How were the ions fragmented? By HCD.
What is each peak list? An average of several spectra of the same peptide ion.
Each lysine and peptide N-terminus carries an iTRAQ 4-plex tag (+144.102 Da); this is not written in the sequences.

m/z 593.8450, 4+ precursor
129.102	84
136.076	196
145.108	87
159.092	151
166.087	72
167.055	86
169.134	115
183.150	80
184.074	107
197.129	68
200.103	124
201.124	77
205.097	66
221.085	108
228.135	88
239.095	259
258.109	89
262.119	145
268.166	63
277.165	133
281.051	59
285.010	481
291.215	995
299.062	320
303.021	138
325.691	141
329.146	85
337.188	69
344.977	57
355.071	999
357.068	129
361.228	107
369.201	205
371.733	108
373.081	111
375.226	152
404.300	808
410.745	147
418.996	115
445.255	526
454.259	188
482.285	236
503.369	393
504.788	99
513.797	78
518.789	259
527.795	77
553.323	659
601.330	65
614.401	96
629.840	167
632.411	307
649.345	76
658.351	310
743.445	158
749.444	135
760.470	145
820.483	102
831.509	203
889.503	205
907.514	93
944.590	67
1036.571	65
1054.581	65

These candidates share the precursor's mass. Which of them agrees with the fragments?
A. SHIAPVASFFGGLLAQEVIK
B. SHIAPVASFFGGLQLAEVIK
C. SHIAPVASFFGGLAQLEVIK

SHIAPVASFFGGLLAQEVIK, labeled A. The counts of b and y ions that match are 23 for A, 21 for B and 21 for C.

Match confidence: firm
Assigned peaks:
145.108: intact tag
169.134: internal PV-CO
197.129: internal PV
200.103: internal AQ
205.097: internal FG
228.135: internal GGL
258.109: internal QE
262.119: internal FGG
268.166: internal APV
277.165: b4++
291.215: y1+
325.691: b5++
329.146: internal AQE
369.201: b2+
371.733: y5-H2O++
375.226: b6++
404.300: y2+
410.745: b7++
445.255: b8-H2O++
454.259: b8++
482.285: b3+
503.369: y3+
518.789: b9-H2O++
527.795: b9++
553.323: b4+
601.330: b10++
614.401: y4-H2O+
629.840: b11++
632.411: y4+
649.345: b12-H2O++
658.351: b12++
743.445: y5-NH3+
749.444: b6+
760.470: y5+
820.483: b7+
831.509: y6+
889.503: b8-H2O+
907.514: b8+
944.590: y7+
1036.571: b9-H2O+
1054.581: b9+